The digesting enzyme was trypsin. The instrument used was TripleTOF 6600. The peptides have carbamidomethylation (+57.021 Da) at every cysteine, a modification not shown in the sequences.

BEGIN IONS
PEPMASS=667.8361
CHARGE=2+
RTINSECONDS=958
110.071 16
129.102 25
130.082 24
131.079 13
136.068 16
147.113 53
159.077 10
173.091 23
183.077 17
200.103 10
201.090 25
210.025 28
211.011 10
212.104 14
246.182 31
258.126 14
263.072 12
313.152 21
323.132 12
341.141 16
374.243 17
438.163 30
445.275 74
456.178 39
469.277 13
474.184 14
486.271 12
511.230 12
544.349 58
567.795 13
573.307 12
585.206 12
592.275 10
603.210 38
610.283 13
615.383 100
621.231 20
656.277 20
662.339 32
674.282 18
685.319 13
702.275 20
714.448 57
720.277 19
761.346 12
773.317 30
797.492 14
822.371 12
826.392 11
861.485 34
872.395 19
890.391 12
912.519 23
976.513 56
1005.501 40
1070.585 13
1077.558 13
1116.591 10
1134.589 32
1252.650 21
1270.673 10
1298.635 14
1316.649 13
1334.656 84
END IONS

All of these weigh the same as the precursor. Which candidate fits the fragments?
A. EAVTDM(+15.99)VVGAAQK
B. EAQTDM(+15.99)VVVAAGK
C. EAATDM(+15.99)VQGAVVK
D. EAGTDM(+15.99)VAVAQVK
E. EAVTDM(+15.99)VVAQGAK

Answer: D
The number of matched b and y ions is 4 for A, 7 for B, 5 for C, 16 for D and 4 for E.

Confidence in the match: near certain
Assignments: 147.113 [y1+], 246.182 [y2+], 374.243 [y3+], 445.275 [y4+], 544.349 [y5+], 615.383 [y6+], 714.448 [y7+], 861.485 [y8+], 976.513 [y9+], 1077.558 [y10+], 1134.589 [y11+], 567.795 [y11++], 201.090 [b2+], 474.184 [b5+], 720.277 [b7+], 890.391 [b9+], 129.102 [y1-H2O+], 797.492 [y8-CH4SO+], 912.519 [y9-CH4SO+], 1070.585 [y11-CH4SO+], 1116.591 [y11-H2O+], 183.077 [b2-H2O+], 341.141 [b4-H2O+], 456.178 [b5-H2O+], 603.210 [b6-H2O+], 702.275 [b7-H2O+], 773.317 [b8-H2O+], 826.392 [b9-CH4SO+], 872.395 [b9-H2O+], 173.091 [a2+], 1334.656 [precursor+], 159.077 [internal GT], 200.103 [internal AQ], 263.072 [internal DM(+15.99)]